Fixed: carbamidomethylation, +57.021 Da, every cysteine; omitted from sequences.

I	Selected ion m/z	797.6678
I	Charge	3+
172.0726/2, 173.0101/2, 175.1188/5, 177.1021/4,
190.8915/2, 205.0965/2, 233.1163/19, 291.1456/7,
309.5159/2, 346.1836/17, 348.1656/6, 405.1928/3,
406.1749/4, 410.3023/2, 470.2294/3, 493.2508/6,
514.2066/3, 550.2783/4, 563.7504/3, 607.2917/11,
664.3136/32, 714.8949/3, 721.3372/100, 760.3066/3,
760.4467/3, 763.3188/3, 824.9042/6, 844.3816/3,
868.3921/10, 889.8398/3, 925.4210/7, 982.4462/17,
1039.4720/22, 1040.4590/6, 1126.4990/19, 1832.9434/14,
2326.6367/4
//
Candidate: CAFAGGYGGGFGSGYGGGFGGGFGGGR
Probability correct: 0.90
Protein: Keratin, type II cytoskeletal 3 (KRT3, P12035); Location: 87-113; Cleavage: one end was not made by the enzyme; Residues the ladder does not order: C1-Y15, G18-F19
Labelled peaks: 175.12 y1, 346.18 y4, 493.25 y5, 550.28 y6, 607.29 y7, 664.31 y8, 868.39 y10, 925.42 y11, 982.45 y12, 172.07 int. GGG

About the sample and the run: The material is from Homo sapiens. Observational proteomic study comparing podocyte proteins in laser-microdissected glomeruli from kidney biopsies of adults with minimal change disease and primary focal segmental glomerulosclerosis against membranous nephropathy (proteinuric control) and time-zero kidney transplant biopsies (nonproteinuric control). Each case was processed and analysed separately by label-free LC-MS/MS. The sample: material: kidney glomeruli (laser-microdissected, FFPE biopsy); clinical group: primary focal segmental glomerulosclerosis. The proteins had been digested by trypsin. The mass spectrometer was Q Exactive.